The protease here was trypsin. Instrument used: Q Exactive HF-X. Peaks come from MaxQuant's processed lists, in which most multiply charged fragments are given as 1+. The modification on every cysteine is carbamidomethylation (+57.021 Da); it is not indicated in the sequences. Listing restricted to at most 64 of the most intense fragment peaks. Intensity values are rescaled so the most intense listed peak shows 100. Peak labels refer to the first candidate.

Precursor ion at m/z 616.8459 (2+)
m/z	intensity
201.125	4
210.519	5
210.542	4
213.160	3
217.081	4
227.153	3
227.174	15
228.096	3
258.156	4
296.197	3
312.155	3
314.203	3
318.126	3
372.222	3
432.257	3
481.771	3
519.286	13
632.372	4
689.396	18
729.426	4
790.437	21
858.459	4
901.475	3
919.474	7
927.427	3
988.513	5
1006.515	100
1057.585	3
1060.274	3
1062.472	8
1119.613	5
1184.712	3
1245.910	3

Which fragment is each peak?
{"y10": 1006.515, "y8": 790.437, "y7": 689.396, "b2": 227.174, "y5": 519.286, "y9": 919.474, "y10-H2O": 988.513, "y11": 1119.613, "y6": 632.372, "int IS": 201.125, "int SE": 217.081, "b3-H2O": 296.197, "y4": 432.257, "int SET": 318.126, "y9-H2O": 901.475, "b3": 314.203}

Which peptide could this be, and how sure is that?
* IISETGISSGIR [99%]